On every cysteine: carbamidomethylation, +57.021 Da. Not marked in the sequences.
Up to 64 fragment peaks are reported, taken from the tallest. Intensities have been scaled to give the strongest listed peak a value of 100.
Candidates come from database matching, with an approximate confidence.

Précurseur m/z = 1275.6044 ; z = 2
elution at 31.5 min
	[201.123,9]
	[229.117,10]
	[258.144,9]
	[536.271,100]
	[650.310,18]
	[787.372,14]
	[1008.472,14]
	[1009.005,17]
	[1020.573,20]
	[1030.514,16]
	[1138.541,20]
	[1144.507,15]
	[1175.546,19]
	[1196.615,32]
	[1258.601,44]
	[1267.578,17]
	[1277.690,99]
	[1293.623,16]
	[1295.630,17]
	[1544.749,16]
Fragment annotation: 536.271 -> y4+ | 650.310 -> y5+ | 787.372 -> y6+ | 1293.623 -> y10+ | 1175.546 -> y20++ | 201.123 -> b2+ | 258.144 -> b3+ | 1144.507 -> b11+
Hits: {"TVGFGTNNSEHITYLEHNPYEK": "90%"}
Modified residues: none | Theoretical neutral mass: 2549.1823 Da | Error: +4.7 ppm | Intensity explained: 38% | Bonds covered: 7 of 21 | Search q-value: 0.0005 | Species: Homo sapiens | Order not shown by the fragments: T1-V2, F4-H11, T13-E16, P19-K22

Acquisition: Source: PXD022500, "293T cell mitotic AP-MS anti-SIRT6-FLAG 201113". Species sampled: Homo sapiens. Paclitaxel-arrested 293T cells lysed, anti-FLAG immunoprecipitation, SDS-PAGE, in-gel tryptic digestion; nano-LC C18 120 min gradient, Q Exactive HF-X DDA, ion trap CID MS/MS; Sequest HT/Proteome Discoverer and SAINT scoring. Sample conditions: strain: HEK293T; material: cells; treatment: paclitaxel (mitotic arrest); time: mitosis; medium: DMEM with 10% fetal bovine serum; extract: anti-FLAG immunoprecipitation, in-gel digest. Enzyme: trypsin. The experiment used HCD for fragmentation.